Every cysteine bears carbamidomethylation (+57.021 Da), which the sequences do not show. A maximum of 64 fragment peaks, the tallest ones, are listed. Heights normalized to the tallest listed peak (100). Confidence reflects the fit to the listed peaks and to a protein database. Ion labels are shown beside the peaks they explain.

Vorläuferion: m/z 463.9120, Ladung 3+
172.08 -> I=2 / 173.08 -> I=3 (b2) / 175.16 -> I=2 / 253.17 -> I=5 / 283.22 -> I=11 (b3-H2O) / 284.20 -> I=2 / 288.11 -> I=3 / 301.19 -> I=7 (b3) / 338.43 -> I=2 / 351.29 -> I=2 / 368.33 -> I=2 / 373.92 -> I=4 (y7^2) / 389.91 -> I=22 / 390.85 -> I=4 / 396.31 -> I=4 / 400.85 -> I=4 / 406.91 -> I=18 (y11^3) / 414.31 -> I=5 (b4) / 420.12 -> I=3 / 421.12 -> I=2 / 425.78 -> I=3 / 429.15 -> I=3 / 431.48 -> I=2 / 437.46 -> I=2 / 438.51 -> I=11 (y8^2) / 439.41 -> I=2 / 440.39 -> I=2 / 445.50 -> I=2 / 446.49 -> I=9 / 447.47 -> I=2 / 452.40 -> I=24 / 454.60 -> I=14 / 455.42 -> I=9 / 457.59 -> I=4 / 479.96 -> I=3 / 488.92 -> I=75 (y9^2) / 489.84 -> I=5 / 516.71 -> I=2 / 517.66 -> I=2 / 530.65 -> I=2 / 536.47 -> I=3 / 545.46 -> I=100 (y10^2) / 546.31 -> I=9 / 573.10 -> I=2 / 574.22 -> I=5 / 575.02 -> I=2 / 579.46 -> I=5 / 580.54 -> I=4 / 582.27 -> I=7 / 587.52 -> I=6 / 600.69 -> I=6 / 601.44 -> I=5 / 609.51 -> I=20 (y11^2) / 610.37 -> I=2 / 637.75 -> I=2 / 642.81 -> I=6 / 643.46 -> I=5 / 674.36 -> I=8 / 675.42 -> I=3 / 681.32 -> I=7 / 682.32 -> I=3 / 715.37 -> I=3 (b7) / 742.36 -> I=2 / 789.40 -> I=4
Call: DGQITEATDAKLK (very strong)
Chemical formula: C58H100N16O23
Calculated monoisotopic mass: 1388.7147 Da
Error: -0.4 ppm
Bond coverage: 6 of 12
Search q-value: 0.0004
Order not shown by the fragments: D1-G2, T8-K13

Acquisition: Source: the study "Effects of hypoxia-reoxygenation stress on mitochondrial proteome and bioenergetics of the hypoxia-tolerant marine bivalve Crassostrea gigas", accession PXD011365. The sample under study is from Magallana gigas. Protease: trypsin. Fragments were measured at unit resolution, so match them within 0.5 m/z.